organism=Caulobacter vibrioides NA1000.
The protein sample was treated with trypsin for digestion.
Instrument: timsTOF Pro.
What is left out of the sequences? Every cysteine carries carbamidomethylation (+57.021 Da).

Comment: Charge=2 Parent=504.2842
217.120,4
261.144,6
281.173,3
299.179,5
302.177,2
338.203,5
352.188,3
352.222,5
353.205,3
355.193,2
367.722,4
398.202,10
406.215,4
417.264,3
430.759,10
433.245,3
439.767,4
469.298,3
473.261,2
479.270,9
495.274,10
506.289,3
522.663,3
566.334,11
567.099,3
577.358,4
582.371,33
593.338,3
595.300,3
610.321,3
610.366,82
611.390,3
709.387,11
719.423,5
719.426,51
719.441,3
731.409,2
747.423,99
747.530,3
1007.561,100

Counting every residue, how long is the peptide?
9 residues long.

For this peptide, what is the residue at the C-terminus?
That is glutamate (E).

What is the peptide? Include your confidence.
1. AARPTLHLE, high, 98%

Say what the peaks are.
y(2) at 261.14; b(3)-18 at 281.17; b(3) at 299.18; y(6)^2 at 355.19; y(3) at 398.20; b(8)^2 at 430.76; y(7)^2 at 433.25; b(5)-18 at 479.27; precursor-18^2 at 495.27; a(6) at 582.37; b(6)-17 at 593.34; b(6) at 610.37; y(6) at 709.39; a(7) at 719.43; b(7) at 747.42; precursor at 1007.56

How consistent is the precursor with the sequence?
From the calculated m/z, 504.2853, an error of -2.1 ppm follows.

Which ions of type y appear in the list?
y2, y3, y6 and y7.

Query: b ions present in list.
b3, b6, b7 and b8.

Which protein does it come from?
Cell division ATP-binding protein FtsE (ftsE, A0A0H3CBQ9), residues 216 to 224.